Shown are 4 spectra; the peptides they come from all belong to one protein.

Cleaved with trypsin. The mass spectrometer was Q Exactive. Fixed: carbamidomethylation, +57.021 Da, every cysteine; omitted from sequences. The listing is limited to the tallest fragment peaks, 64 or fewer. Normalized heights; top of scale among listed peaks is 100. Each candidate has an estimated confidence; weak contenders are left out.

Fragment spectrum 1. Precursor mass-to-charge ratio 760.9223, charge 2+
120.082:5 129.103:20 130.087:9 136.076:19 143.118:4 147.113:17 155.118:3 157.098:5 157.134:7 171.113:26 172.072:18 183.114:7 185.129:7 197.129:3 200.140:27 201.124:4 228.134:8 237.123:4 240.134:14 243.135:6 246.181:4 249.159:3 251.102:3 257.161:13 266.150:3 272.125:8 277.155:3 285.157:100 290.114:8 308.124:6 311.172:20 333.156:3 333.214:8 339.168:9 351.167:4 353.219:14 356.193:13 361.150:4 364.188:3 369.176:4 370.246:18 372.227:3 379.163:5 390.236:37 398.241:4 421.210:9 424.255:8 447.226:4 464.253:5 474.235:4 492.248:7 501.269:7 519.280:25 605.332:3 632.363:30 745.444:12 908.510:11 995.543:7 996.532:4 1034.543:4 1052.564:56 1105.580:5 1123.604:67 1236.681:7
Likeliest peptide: IGNIAGSYILEGSVK (99%)
Marked peaks: b3 285.157 | y11 1123.604 | y10 1052.564 | y4 390.236 | y6 632.363 | internal NI-CO 200.140 | b2 171.113 | y5 519.280 | y1-H2O 129.103 | imm. Y 136.076 | internal GN 172.072 | a4 370.246 | y1 147.113 | a3 257.161 | internal GNIA 356.193 | y7 745.444 | y8 908.510 | y1-NH3 130.087 | internal GSYI 421.210 | y3 333.214 | internal GSY-H2O 290.114 | internal NI 228.134 | y5-H2O 501.269 | internal IA 185.129 | internal IA-CO 157.134 | y9 995.543 | y12 1236.681 | internal LE 243.135 | internal GSY 308.124 | internal AGSY 379.163 | a2 143.118 | y2 246.181 | b4 398.241 | y4-H2O 372.227 | internal YI-CO 249.159 | internal SY 251.102 | internal YI 277.155 | internal SYI 364.188

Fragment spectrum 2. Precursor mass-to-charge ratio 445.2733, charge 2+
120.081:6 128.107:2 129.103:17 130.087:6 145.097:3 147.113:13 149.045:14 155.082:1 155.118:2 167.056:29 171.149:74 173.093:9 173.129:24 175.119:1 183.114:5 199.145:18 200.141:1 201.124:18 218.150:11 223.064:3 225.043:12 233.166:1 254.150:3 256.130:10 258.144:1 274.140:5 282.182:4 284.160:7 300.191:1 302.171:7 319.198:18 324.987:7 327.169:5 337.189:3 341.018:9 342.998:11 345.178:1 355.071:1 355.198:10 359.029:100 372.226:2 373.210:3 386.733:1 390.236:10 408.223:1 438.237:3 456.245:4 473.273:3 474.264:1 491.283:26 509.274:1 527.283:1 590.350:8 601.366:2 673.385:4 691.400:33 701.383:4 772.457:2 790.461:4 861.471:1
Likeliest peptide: VVTVTATAK (99%)
Marked peaks: a2 171.149 | y7 691.400 | y5 491.283 | y2-NH3 201.124 | b2 199.145 | y3 319.198 | y1-H2O 129.103 | y1 147.113 | y2 218.150 | internal TAT-H2O 256.130 | y4 390.236 | internal TA 173.093 | y6 590.350 | y3-NH3 302.171 | y1-NH3 130.087 | internal TAT 274.140 | b3-H2O 282.182 | y7-H2O 673.385 | y8 790.461 | internal TA-CO 145.097 | y4-NH3 373.210 | y5-H2O 473.273 | y4-H2O 372.226 | y8-H2O 772.457 | y2-H2O 200.141 | internal TATA 345.178 | b3 300.191 | y8-H2O^2+ 386.733 | internal TA-H2O 155.082

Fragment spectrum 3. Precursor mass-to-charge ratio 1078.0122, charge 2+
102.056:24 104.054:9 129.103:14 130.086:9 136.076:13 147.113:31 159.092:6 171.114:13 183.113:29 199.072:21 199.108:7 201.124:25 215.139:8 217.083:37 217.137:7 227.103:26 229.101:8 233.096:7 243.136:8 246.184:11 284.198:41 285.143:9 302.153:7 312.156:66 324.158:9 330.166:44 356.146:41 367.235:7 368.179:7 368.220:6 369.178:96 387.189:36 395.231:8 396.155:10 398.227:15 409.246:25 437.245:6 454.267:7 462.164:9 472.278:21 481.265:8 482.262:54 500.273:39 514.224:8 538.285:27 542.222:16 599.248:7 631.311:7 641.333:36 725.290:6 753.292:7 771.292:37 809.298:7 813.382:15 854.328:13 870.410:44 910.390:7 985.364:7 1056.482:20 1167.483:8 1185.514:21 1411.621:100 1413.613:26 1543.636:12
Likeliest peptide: LSELGLMPEEWGGDTMYVK (98%)
Marked peaks: y12 1411.621 | b3-H2O 312.156 | b5-H2O 482.262 | b3 330.166 | y8 870.410 | internal LGL 284.198 | internal PEE 356.146 | b5 500.273 | internal SE 217.083 | y5 641.333 | internal SELG 387.189 | y1 147.113 | b2-H2O 183.113 | internal PE 227.103 | b2 201.124 | y3 409.246 | imm. E 102.056 | a5 472.278 | internal SE-H2O 199.072 | y9 1056.482 | internal PEEW 542.222 | y7 813.382 | y1-H2O 129.103 | internal LG 171.114 | imm. Y 136.076 | y2 246.184 | imm. M 104.054 | y1-NH3 130.086 | internal EL 243.136 | internal MP 229.101 | internal EL-CO 215.139 | internal PE-CO 199.108 | internal TM 233.096 | internal GLM 302.153 | internal PEEWG 599.248 | imm. W 159.092

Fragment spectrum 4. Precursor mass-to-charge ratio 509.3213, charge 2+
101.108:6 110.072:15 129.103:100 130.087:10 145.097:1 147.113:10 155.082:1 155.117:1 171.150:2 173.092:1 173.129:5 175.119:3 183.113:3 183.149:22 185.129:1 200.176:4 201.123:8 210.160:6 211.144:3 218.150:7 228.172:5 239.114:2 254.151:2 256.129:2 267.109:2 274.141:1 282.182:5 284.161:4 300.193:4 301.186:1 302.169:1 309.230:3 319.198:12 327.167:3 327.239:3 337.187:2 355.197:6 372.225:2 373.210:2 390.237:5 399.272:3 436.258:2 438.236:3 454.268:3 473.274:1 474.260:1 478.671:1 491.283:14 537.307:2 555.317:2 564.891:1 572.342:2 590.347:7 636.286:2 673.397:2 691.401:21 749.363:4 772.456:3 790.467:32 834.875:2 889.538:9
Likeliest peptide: KVVTVTATAK (99%)
Marked peaks: y1-H2O 129.103 | y8 790.467 | y7 691.401 | y5 491.283 | y3 319.198 | y1-NH3 130.087 | y1 147.113 | y9 889.538 | y2-NH3 201.123 | y2 218.150 | y6 590.347 | a1 101.108 | b2-H2O 210.160 | b2 228.172 | internal VVT-H2O 282.182 | y4 390.237 | internal VVT 300.193 | a2 200.176 | b3-H2O 309.230 | b2-NH3 211.144 | b3 327.239 | y8-H2O 772.456 | internal TAT-H2O 256.129 | y4-NH3 373.210 | y6-H2O 572.342 | y4-H2O 372.225 | y7-H2O 673.397 | internal TA 173.092 | internal TA-H2O 155.082 | y3-H2O 301.186 | y5-NH3 474.260 | internal TAT 274.141 | y5-H2O 473.274 | y3-NH3 302.169 | internal TA-CO 145.097

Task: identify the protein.
Translation initiation factor IF-2 (infB, A0AAE6IRQ9, Treponema phagedenis).

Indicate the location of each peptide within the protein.
KVVTVTATAK (57-66), VVTVTATAK (58-66), LSELGLMPEEWGGDTMYVK (505-523), IGNIAGSYILEGSVK (801-815).

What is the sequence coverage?
5%, that is 44 of 896 residues.